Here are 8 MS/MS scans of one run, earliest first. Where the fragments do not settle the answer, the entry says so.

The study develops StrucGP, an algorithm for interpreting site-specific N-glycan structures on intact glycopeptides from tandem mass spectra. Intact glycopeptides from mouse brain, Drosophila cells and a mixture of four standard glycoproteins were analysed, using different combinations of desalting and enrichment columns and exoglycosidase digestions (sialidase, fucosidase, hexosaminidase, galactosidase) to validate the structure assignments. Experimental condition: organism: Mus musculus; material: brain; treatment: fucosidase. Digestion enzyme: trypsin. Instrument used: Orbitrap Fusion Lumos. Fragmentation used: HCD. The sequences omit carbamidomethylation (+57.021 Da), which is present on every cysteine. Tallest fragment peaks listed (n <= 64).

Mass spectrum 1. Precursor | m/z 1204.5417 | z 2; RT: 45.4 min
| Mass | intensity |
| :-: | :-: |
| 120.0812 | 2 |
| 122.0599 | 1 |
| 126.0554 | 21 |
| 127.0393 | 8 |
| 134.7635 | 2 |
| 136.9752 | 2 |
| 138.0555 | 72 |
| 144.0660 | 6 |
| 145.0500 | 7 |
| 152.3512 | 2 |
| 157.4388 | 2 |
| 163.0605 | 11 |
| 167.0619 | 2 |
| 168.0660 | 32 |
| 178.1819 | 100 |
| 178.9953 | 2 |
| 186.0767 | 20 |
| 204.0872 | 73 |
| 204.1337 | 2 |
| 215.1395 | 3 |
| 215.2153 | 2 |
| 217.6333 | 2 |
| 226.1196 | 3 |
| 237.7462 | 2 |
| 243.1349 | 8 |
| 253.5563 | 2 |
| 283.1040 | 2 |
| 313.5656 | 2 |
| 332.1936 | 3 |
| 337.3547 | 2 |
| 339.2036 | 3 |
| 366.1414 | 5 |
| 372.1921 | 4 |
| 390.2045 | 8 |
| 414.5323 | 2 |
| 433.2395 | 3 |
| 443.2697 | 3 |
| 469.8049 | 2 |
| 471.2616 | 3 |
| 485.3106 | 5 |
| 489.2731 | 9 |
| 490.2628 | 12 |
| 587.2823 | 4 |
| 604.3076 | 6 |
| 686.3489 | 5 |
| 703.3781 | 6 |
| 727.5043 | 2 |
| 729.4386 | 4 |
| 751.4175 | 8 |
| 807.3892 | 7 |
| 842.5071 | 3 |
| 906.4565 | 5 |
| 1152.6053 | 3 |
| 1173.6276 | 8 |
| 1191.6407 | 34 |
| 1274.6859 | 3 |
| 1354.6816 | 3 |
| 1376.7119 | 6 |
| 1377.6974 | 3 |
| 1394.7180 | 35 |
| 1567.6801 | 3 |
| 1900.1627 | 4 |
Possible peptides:
  EIFVVN(+1216.42)GTQGK [probable]
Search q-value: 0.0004; Order not shown by the fragments: E1-I2, G10-K11
Fragment matches: 120.0812 -> imm. F | 138.0555 -> ox HexNAc fragment | 144.0660 -> ox HexNAc fragment | 168.0660 -> ox HexNAc-2H2O | 186.0767 -> ox HexNAc-H2O | 204.0872 -> ox HexNAc | 204.1337 -> y_2 | 215.1395 -> a_2 | 243.1349 -> b_2 | 332.1936 -> y_3 | 366.1414 -> ox HexHexNAc | 372.1921 -> b_3-H2O | 390.2045 -> b_3 | 433.2395 -> y_4 | 471.2616 -> b_4-H2O | 489.2731 -> b_4 | 490.2628 -> y_5 | 587.2823 -> y_6-NH3 | 604.3076 -> y_6 | 686.3489 -> y_7-NH3 | 703.3781 -> y_7 | 1191.6407 -> Y0 | 1394.7180 -> Y1

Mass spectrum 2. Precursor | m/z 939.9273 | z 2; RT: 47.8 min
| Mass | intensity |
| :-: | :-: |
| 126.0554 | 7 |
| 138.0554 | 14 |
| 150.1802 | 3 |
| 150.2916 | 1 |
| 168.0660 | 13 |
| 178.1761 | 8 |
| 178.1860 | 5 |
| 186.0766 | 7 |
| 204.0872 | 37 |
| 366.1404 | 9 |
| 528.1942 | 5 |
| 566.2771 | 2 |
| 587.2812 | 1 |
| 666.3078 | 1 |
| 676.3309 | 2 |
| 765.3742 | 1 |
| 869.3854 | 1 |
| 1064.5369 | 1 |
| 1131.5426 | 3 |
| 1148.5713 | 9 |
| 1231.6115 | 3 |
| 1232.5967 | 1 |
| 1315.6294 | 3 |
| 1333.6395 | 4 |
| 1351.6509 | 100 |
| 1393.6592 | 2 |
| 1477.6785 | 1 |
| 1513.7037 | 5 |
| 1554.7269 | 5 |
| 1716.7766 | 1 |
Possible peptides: none found

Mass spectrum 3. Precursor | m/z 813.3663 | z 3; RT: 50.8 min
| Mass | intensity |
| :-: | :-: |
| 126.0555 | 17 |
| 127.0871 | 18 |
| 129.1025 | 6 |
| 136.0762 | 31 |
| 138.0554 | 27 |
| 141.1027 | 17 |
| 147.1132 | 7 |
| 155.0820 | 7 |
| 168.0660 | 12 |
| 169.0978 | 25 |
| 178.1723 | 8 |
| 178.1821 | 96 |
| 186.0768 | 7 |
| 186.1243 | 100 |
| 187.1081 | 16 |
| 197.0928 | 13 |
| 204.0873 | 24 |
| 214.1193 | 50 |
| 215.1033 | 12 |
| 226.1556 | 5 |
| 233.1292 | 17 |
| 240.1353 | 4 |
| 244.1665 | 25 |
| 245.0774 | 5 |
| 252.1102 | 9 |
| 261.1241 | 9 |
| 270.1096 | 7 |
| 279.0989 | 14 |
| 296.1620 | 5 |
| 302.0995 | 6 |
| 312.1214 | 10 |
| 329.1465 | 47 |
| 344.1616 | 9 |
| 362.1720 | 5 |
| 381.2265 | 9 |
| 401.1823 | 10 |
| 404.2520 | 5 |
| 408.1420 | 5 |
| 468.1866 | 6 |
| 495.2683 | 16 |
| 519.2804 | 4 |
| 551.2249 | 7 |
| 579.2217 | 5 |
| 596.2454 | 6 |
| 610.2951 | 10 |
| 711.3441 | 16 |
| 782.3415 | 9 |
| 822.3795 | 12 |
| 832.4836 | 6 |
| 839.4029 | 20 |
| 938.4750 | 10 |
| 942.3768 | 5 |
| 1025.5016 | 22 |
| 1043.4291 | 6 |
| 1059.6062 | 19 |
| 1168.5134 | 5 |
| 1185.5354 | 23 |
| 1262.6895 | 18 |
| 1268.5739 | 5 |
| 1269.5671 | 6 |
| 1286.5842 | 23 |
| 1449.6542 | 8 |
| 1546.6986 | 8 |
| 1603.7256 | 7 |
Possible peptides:
  N(+1378.48)LTIVDSGLK [probable]
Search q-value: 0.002; Order not shown by the fragments: N1-L2, T3-V5, S7-L9
Fragment matches: 129.1025 -> y_1-H2O | 138.0554 -> ox HexNAc fragment | 147.1132 -> y_1 | 168.0660 -> ox HexNAc-2H2O | 186.0768 -> ox HexNAc-H2O | 204.0873 -> ox HexNAc | 404.2520 -> y_4 | 519.2804 -> y_5 | 832.4836 -> y_8 | 1059.6062 -> Y0 | 1262.6895 -> Y1

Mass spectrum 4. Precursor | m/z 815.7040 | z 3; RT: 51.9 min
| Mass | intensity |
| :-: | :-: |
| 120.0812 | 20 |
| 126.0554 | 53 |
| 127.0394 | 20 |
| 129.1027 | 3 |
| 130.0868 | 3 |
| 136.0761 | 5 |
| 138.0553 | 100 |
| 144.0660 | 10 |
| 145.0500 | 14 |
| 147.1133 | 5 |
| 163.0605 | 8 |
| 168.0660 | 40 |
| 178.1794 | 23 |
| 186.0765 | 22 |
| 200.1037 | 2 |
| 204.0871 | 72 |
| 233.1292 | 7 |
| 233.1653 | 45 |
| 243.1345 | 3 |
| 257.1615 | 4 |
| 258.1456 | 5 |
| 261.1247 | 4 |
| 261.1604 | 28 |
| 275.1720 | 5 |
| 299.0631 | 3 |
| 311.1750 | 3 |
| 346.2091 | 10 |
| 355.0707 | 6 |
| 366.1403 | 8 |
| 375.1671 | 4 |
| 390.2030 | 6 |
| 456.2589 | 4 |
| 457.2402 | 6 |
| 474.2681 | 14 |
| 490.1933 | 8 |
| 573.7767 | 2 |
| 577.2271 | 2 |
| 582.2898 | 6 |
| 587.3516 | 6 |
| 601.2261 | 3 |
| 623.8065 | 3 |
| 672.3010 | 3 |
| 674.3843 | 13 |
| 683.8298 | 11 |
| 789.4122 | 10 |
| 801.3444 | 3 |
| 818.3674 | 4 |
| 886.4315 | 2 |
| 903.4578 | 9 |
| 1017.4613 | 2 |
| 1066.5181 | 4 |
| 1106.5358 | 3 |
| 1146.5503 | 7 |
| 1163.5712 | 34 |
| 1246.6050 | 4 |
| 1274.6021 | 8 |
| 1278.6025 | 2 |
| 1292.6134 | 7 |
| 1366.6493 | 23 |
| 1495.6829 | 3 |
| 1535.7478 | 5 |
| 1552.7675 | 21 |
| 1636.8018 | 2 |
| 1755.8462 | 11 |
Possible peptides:
  FLEPYN(+892.32)DSIQAQK [probable]
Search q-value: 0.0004; Order not shown by the fragments: F1-L2
Fragment matches: 120.0812 -> imm. F | 129.1027 -> y_1-H2O | 130.0868 -> y_1-NH3 | 136.0761 -> imm. Y | 138.0553 -> ox HexNAc fragment | 144.0660 -> ox HexNAc fragment | 147.1133 -> y_1 | 168.0660 -> ox HexNAc-2H2O | 186.0765 -> ox HexNAc-H2O | 200.1037 -> int QA | 204.0871 -> ox HexNAc | 233.1292 -> int PY-CO | 233.1653 -> a_2 | 243.1345 -> int LE | 257.1615 -> y_2-H2O | 258.1456 -> y_2-NH3 | 261.1247 -> int PY | 261.1604 -> b_2 | 275.1720 -> y_2 | 346.2091 -> y_3 | 366.1403 -> ox HexHexNAc | 375.1671 -> int PYN | 390.2030 -> b_3 | 456.2589 -> y_4-H2O | 457.2402 -> y_4-NH3 | 474.2681 -> y_4 | 490.1933 -> int PYND | 573.7767 -> y_10-NH3 2+ | 577.2271 -> int PYNDS | 582.2898 -> y_10 2+ | 587.3516 -> y_5 | 674.3843 -> y_6 | 789.4122 -> y_7 | 886.4315 -> y_8-NH3 | 903.4578 -> y_8 | 1066.5181 -> y_9 | 1146.5503 -> y_10-NH3 | 1163.5712 -> y_10 | 1274.6021 -> y_11-H2O | 1278.6025 -> b_11 | 1292.6134 -> y_11 | 1552.7675 -> Y0 | 1755.8462 -> Y1

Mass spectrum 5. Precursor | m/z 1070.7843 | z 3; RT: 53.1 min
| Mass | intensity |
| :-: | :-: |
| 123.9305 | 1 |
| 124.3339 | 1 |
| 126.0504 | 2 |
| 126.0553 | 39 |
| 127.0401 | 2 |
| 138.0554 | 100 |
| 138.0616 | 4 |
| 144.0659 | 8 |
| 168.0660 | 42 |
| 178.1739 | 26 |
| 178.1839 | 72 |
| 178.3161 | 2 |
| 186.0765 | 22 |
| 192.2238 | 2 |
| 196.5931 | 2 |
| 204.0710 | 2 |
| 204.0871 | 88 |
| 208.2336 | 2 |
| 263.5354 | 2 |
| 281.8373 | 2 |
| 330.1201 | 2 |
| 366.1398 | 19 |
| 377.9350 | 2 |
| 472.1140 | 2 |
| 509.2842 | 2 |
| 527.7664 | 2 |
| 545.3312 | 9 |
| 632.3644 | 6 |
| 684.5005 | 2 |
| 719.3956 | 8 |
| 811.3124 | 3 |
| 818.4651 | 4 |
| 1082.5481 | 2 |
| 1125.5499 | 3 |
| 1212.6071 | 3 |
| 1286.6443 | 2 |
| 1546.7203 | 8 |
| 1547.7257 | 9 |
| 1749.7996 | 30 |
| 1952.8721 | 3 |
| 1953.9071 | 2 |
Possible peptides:
  GN(+1663.61)YSCFVSSPSITK [probable]
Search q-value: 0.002; Order not shown by the fragments: G1-Y3, S4-F6, P10-K14
Fragment matches: 138.0554 -> ox HexNAc fragment | 144.0659 -> ox HexNAc fragment | 168.0660 -> ox HexNAc-2H2O | 186.0765 -> ox HexNAc-H2O | 204.0871 -> ox HexNAc | 366.1398 -> ox HexHexNAc | 545.3312 -> y_5 | 632.3644 -> y_6 | 719.3956 -> y_7 | 811.3124 -> b_7-NH3 | 818.4651 -> y_8 | 1212.6071 -> y_11 | 1546.7203 -> Y0 | 1547.7257 -> Y0 isotope | 1749.7996 -> Y1 | 1952.8721 -> Y2

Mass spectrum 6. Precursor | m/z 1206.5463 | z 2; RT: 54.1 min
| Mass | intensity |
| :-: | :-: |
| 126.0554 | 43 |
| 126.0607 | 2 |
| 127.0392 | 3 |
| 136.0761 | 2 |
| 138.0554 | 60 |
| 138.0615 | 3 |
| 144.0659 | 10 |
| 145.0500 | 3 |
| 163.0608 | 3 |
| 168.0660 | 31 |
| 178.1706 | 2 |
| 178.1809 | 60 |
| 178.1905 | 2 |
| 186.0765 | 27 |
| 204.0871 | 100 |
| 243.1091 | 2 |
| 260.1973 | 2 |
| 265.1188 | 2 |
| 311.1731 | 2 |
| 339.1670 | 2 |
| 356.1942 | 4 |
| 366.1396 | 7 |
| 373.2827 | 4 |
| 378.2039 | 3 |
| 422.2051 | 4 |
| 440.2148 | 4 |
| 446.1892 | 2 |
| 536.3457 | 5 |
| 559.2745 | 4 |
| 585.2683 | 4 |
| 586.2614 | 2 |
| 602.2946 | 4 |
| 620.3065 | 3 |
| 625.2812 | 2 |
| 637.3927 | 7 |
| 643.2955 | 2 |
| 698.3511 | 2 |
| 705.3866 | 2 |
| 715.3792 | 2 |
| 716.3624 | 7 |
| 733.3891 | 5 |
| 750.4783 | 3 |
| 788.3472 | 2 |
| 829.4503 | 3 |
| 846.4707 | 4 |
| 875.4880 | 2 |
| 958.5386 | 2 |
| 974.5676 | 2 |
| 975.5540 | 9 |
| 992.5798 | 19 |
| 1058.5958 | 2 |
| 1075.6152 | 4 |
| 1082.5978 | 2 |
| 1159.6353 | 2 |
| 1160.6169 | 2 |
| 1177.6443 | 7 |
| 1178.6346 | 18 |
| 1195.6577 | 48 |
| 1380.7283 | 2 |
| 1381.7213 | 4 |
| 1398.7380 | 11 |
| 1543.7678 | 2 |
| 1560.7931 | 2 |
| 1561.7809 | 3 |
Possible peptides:
  QN(+1419.50)ITYLLK [probable]
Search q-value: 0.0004; Order not shown by the fragments: Q1-N2
Fragment matches: 136.0761 -> imm. Y | 138.0554 -> ox HexNAc fragment | 144.0659 -> ox HexNAc fragment | 168.0660 -> ox HexNAc-2H2O | 186.0765 -> ox HexNAc-H2O | 204.0871 -> ox HexNAc | 243.1091 -> b_2 | 260.1973 -> y_2 | 265.1188 -> int TY | 339.1670 -> b_3-NH3 | 356.1942 -> b_3 | 366.1396 -> ox HexHexNAc | 373.2827 -> y_3 | 378.2039 -> int ITY | 440.2148 -> b_4-NH3 | 536.3457 -> y_4 | 602.2946 -> b_5-H2O | 620.3065 -> b_5 | 637.3927 -> y_5 | 715.3792 -> b_6-H2O | 716.3624 -> b_6-NH3 | 733.3891 -> b_6 | 750.4783 -> y_6 | 829.4503 -> b_7-NH3 | 846.4707 -> b_7 | 992.5798 -> Y0 | 1195.6577 -> Y1 | 1398.7380 -> Y2 | 1560.7931 -> Y3

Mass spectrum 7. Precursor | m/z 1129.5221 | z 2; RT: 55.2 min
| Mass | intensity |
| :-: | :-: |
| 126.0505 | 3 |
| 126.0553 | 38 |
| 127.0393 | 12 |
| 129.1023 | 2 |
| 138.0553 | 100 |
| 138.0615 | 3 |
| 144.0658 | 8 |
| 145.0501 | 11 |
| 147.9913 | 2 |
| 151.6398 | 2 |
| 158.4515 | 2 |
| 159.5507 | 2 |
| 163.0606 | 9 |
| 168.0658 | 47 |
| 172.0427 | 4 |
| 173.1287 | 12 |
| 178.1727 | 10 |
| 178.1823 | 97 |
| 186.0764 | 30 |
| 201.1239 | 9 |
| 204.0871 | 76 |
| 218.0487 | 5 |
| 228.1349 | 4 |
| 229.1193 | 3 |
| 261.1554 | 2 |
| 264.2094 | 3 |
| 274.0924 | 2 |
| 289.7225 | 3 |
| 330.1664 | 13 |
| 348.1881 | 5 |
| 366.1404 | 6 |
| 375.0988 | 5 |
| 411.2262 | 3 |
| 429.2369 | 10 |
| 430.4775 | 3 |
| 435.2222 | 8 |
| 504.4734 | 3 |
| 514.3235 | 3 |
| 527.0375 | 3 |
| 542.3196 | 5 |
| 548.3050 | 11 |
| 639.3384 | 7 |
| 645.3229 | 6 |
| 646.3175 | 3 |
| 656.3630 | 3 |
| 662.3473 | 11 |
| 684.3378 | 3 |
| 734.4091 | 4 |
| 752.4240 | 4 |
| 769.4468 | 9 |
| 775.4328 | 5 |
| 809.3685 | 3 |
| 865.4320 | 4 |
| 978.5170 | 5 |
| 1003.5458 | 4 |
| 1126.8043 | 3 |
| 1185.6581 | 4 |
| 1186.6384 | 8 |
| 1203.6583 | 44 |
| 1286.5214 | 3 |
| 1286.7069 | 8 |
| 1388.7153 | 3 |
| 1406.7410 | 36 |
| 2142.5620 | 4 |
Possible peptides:
  SLEVLN(+1054.37)LSSNK [probable]
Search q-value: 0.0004; Order not shown by the fragments: S1-L2, N10-K11
Fragment matches: 129.1023 -> y_1-H2O | 138.0553 -> ox HexNAc fragment | 144.0658 -> ox HexNAc fragment | 168.0658 -> ox HexNAc-2H2O | 173.1287 -> a_2 | 186.0764 -> ox HexNAc-H2O | 201.1239 -> b_2 | 204.0871 -> ox HexNAc | 228.1349 -> int LN | 229.1193 -> int EV | 261.1554 -> y_2 | 330.1664 -> b_3 | 348.1881 -> y_3 | 366.1404 -> ox HexHexNAc | 411.2262 -> b_4-H2O | 429.2369 -> b_4 | 435.2222 -> y_4 | 514.3235 -> a_5 | 542.3196 -> b_5 | 548.3050 -> y_5 | 639.3384 -> b_6-NH3 | 645.3229 -> y_6-NH3 | 656.3630 -> b_6 | 662.3473 -> y_6 | 752.4240 -> b_7-NH3 | 769.4468 -> b_7 | 775.4328 -> y_7 | 1003.5458 -> y_9 | 1203.6583 -> Y0 | 1406.7410 -> Y1

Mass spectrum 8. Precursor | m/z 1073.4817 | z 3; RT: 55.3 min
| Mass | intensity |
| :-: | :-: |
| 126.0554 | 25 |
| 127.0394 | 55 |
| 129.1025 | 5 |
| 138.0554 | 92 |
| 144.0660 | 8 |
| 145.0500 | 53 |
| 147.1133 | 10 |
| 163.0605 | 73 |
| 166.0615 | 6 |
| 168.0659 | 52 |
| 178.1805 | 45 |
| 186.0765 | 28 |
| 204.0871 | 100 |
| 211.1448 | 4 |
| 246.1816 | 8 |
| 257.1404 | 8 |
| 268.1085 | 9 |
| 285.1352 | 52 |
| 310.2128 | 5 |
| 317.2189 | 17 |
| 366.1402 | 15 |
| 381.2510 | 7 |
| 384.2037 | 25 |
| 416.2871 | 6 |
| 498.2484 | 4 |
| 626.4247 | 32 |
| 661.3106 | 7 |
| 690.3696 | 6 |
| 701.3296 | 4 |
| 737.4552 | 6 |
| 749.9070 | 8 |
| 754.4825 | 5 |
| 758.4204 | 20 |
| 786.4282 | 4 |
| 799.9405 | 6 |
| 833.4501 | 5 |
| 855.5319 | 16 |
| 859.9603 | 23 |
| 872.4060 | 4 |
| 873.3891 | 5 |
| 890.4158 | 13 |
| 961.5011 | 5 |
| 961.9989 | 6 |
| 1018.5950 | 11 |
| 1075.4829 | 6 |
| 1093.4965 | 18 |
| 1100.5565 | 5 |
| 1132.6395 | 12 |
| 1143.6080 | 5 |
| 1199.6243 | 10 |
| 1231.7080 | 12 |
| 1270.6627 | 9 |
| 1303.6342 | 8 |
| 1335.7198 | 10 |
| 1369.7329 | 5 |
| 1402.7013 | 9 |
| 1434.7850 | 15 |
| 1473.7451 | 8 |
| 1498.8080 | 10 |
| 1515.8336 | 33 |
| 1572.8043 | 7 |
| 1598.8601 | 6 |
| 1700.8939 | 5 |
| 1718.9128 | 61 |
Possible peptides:
  FHVN(+1702.58)YTQPLVAVK [probable]
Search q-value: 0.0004; Order not shown by the fragments: F1-H2, P8-L9
Fragment matches: 129.1025 -> y_1-H2O | 138.0554 -> ox HexNAc fragment | 144.0660 -> ox HexNAc fragment | 147.1133 -> y_1 | 168.0659 -> ox HexNAc-2H2O | 186.0765 -> ox HexNAc-H2O | 204.0871 -> ox HexNAc | 211.1448 -> int PL | 246.1816 -> y_2 | 257.1404 -> a_2 | 285.1352 -> b_2 | 310.2128 -> int PLV | 317.2189 -> y_3 | 366.1402 -> ox HexHexNAc | 381.2510 -> int PLVA | 384.2037 -> b_3 | 416.2871 -> y_4 | 498.2484 -> b_4 | 626.4247 -> y_6 | 661.3106 -> b_5 | 737.4552 -> y_7-NH3 | 754.4825 -> y_7 | 758.4204 -> Y0 2+ | 855.5319 -> y_8 | 859.9603 -> Y1 2+ | 872.4060 -> b_7-H2O | 873.3891 -> b_7-NH3 | 890.4158 -> b_7 | 961.5011 -> Y2 2+ | 961.9989 -> Y2 2+ isotope | 1018.5950 -> y_9 | 1100.5565 -> b_9 | 1132.6395 -> y_10 | 1199.6243 -> b_10 | 1231.7080 -> y_11 | 1270.6627 -> b_11 | 1369.7329 -> b_12 | 1515.8336 -> Y0 | 1718.9128 -> Y1